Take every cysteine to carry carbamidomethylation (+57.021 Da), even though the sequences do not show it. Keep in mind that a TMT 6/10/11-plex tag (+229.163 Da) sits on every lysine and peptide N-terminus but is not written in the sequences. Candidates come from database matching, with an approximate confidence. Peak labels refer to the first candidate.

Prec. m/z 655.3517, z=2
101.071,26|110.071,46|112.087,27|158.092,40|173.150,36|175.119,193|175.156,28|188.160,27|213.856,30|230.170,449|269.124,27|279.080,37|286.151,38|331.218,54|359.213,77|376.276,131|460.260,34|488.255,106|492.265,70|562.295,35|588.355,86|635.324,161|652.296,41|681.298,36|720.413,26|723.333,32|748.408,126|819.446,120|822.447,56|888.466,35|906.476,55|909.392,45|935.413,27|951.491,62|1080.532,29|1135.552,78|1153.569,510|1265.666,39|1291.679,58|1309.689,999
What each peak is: 101.071 -> immonium Q, 112.087 -> immonium R-NH3, 158.092 -> y1-NH3, 175.119 -> y1, 230.170 -> intact tag, 286.151 -> y2-NH3, 331.218 -> a1, 359.213 -> b1, 460.260 -> a2, 488.255 -> b2, 562.295 -> y5, 635.324 -> b3, 720.413 -> a4, 748.408 -> b4, 819.446 -> b5, 822.447 -> y7, 888.466 -> b6-H2O, 906.476 -> b6, 951.491 -> y8, 1309.689 -> precursor
Likeliest peptide: EEFLASTQR
Reliability: 0.99
Calculated mass: 1308.6877 Da
Organism: Homo sapiens
Observed mass: 1308.689 Da
Termini: one end was not made by the enzyme

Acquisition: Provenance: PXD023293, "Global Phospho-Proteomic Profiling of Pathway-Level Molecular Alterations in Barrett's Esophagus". Organism of origin: Homo sapiens. Sample details: material: esophageal biopsy; multiplexed: Barrett's esophagus, paired adjacent normal and non-Barrett's control biopsies. The peptides come from proteins digested with trypsin. MS used: Q Exactive HF-X. Fragment m/z values are singly charged equivalents where a charge could be assigned, and as recorded otherwise.